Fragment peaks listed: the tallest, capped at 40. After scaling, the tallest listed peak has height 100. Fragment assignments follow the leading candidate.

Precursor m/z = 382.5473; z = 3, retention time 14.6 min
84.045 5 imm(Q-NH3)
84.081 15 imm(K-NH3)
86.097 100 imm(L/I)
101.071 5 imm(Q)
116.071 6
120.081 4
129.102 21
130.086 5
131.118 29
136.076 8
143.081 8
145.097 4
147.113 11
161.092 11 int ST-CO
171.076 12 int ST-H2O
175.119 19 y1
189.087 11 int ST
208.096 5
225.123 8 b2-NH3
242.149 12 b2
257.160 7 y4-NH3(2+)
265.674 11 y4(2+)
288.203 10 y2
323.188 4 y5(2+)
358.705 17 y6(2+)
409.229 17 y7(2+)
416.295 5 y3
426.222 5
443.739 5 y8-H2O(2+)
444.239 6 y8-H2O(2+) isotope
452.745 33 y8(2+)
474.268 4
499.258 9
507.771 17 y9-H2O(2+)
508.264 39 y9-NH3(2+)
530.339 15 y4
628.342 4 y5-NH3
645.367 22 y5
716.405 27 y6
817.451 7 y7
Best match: LQSTADNKLR
Probability correct: 99%
Lower-ranked matches: none close
Modified residues: none; Chemical formula: C47H84N16O17; Calculated monoisotopic mass: 1144.6200 Da; Share of listed intensity explained: 79%; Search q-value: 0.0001; Stretches of unproven order: L1-Q2

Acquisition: The proteins had been digested by trypsin.